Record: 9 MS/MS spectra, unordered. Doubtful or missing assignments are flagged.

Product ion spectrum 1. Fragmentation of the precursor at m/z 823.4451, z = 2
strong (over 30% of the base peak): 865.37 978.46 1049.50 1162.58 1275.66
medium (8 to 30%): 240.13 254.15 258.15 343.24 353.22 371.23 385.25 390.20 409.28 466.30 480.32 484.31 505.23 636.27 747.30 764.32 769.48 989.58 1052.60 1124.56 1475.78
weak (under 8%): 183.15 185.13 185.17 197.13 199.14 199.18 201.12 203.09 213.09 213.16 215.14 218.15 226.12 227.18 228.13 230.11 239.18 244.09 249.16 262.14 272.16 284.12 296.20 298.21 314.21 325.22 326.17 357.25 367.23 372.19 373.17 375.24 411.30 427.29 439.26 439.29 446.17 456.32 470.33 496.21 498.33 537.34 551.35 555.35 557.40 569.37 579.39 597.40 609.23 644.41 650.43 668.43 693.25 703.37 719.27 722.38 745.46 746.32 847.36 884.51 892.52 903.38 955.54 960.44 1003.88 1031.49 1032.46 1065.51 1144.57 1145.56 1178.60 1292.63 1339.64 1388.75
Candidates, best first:
* VASILLALTQMDQDK - firm
Chemical formula: C71H124N18O24S
Bonds covered: 12 of 14
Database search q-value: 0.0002
Fragment matches: 185.13 (int LA), 197.13 (int LT-H2O), 199.18 (int IL-CO), 201.12 (int SI), 215.14 (int LT), 227.18 (int IL), 230.11 (int TQ), 240.13 (b3-H2O), 244.09 (int DQ), 254.15 (int ASI-H2O), 258.15 (b3), 262.14 (y2), 272.16 (int ASI), 296.20 (int SIL-H2O), 298.21 (int LLA), 314.21 (int SIL), 343.24 (a4), 353.22 (b4-H2O), 371.23 (b4), 372.19 (y3-H2O), 373.17 (y3-NH3), 385.25 (int ASIL), 390.20 (y3), 411.30 (int ILLA), 427.29 (int SILL), 456.32 (a5), 466.30 (b5-H2O), 484.31 (b5), 505.23 (y4), 579.39 (b6-H2O), 597.40 (b6), 636.27 (y5), 650.43 (b7-H2O), 668.43 (b7), 746.32 (y6-H2O), 747.30 (y6-NH3), 764.32 (y6), 847.36 (y7-H2O), 865.37 (y7), 960.44 (y8-H2O), 978.46 (y8), 1031.49 (y9-H2O), 1032.46 (y9-NH3), 1049.50 (y9), 1144.57 (y10-H2O), 1145.56 (y10-NH3), 1162.58 (y10), 1275.66 (y11), 1388.75 (y12), 1475.78 (y13)

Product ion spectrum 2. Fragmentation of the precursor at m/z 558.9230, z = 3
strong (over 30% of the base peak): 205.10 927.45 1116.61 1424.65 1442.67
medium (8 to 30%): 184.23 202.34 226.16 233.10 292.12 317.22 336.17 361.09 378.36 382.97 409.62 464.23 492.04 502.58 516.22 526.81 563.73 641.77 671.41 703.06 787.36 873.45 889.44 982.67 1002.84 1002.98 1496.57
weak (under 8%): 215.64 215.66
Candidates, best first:
* TMSQYHPSSSHDVAK - good
Chemical formula: C70H107N21O25S
Bonds covered: 4 of 14
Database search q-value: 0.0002
Fragment matches: 205.10 (a2), 233.10 (b2), 317.22 (y3), 464.23 (y9²⁺), 516.22 (int SQYH), 787.36 (y14²⁺), 927.45 (y9), 1424.65 (y13-H2O), 1442.67 (y13)

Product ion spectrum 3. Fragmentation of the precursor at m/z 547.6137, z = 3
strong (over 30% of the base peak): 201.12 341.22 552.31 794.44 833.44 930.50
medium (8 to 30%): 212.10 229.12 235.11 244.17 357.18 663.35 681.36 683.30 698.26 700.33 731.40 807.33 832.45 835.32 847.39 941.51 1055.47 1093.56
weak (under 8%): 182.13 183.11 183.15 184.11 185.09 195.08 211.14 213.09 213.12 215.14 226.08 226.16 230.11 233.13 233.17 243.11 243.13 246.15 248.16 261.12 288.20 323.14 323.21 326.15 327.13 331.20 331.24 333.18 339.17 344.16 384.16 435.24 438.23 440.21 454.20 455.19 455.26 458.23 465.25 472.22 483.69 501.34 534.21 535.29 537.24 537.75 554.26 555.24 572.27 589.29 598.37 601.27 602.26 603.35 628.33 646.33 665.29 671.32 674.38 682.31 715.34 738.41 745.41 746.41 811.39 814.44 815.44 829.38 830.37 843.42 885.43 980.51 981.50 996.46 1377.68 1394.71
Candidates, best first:
* DLQTNQFLEPNPPK - firm
Chemical formula: C73H113N19O24
Bonds covered: 11 of 13
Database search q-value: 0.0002
Fragment matches: 184.11 (int PN-CO), 201.12 (a2), 212.10 (int PN), 215.14 (int LE-CO), 226.16 (y2-H2O), 229.12 (b2), 230.11 (int QT), 243.11 (int NQ), 243.13 (int LE), 244.17 (y2), 323.21 (y3-H2O), 326.15 (int QTN-H2O), 339.17 (b3-H2O), 341.22 (y3), 344.16 (int QTN), 357.18 (b3), 438.23 (y4-NH3), 440.21 (b4-H2O), 455.26 (y4), 458.23 (b4), 472.22 (int QTNQ), 535.29 (y9²⁺), 552.31 (y5), 554.26 (b5-H2O), 555.24 (b5-NH3), 572.27 (b5), 663.35 (y6-H2O), 681.36 (y6), 682.31 (b6-H2O), 683.30 (b6-NH3), 700.33 (b6), 794.44 (y7), 829.38 (b7-H2O), 830.37 (b7-NH3), 847.39 (b7), 941.51 (y8), 1394.71 (y12-H2O)

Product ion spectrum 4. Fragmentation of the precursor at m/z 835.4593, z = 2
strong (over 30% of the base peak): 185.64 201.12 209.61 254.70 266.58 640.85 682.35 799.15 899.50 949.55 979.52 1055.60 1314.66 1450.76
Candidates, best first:
* ISQTLHVIGEETKSK - tentative
Fragment matches: 201.12 (b2), 949.55 (b9)

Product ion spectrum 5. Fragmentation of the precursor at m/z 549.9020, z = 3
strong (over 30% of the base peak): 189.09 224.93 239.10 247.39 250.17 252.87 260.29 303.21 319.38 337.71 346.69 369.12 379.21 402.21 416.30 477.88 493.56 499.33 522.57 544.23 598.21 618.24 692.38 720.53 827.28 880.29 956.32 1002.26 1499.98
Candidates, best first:
* SEDHENDEEM(+15.99)IKR - good
Chemical formula: C64H102N20O29S
Bonds covered: 6 of 12
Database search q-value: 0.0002
Fragment matches: 189.09 (a2), 303.21 (y2), 346.69 (y5²⁺), 402.21 (y6-H2O²⁺), 416.30 (y3), 477.88 (y11³⁺), 499.33 (y4-CH4SO), 598.21 (b5), 692.38 (y5), 827.28 (b7), 956.32 (b8)

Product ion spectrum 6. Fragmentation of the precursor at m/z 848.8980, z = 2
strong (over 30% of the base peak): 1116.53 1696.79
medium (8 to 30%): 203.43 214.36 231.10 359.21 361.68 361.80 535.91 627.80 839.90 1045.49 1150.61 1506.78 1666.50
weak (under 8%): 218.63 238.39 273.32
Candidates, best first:
* TEVNHANTNEEVPSR - good
Chemical formula: C68H109N23O28
Bonds covered: 4 of 14
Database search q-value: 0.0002
Fragment matches: 231.10 (b2), 359.21 (y3), 839.90 (parent-H2O²⁺), 1045.49 (y9), 1116.53 (y10), 1696.79 (parent)

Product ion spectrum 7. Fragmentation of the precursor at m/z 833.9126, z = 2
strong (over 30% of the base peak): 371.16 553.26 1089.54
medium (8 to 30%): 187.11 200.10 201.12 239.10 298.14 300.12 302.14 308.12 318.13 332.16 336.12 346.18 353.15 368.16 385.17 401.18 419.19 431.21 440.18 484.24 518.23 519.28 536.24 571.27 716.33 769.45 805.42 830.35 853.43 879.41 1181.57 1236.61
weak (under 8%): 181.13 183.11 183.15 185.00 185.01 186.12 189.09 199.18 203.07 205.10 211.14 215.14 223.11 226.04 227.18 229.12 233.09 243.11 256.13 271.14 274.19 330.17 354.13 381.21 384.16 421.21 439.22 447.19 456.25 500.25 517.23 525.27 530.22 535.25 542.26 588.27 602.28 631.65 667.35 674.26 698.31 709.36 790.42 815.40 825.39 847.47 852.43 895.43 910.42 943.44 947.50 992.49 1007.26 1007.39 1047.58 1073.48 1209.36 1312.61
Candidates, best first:
* TSELFPLSGSESGDIK - good
Chemical formula: C72H115N17O28
Bonds covered: 7 of 15
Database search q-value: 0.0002
Fragment matches: 189.09 (b2), 300.12 (b3-H2O), 318.13 (b3), 330.17 (int SEL), 431.21 (b4), 519.28 (y5), 571.27 (int PLSGSE), 825.39 (parent-NH3²⁺), 879.41 (y9), 992.49 (y10), 1089.54 (y11), 1236.61 (y12)

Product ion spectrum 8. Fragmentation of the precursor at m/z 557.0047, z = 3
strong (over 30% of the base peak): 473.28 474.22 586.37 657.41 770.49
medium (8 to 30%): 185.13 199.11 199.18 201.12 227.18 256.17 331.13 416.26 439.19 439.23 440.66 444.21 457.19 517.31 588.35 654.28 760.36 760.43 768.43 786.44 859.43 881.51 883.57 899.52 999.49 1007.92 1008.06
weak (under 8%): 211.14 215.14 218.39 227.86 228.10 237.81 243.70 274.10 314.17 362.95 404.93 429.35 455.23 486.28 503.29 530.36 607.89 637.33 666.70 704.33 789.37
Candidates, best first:
* LSSVQSAILLAIGLQR - good
Chemical formula: C74H133N21O22
Bonds covered: 7 of 15
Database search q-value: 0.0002
Fragment matches: 185.13 (int AI), 199.18 (int IL-CO), 201.12 (b2), 227.18 (int IL), 416.26 (y3), 473.28 (y4), 586.37 (y5), 657.41 (y6), 768.43 (b8-H2O), 770.49 (y7), 786.44 (b8), 881.51 (b9-H2O), 883.57 (y8), 899.52 (b9)

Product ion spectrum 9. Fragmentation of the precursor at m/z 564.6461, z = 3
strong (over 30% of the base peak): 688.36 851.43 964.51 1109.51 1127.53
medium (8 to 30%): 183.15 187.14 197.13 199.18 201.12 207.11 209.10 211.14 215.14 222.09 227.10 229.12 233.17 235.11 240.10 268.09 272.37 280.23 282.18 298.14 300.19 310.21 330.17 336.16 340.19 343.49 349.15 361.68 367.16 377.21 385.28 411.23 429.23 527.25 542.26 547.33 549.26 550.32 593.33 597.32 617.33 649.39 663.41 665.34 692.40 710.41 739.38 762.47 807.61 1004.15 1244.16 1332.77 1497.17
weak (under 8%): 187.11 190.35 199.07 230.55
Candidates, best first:
* VSIIDSILYANDQLK - good
Chemical formula: C76H126N18O25
Bonds covered: 6 of 14
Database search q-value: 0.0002
Fragment matches: 187.11 (b2), 282.18 (b3-H2O), 300.19 (b3), 349.15 (int YAN), 429.23 (int SIID), 597.32 (b6-H2O), 617.33 (y5), 688.36 (y6), 710.41 (b7-H2O), 851.43 (y7), 964.51 (y8)

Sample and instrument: Origin (species): Saccharomyces cerevisiae. The sample: material: affinity pull-down eluate. Digestion was done with trypsin. Data acquired on Orbitrap Fusion Lumos. Charge deconvolution was applied to those fragments whose charge was readable.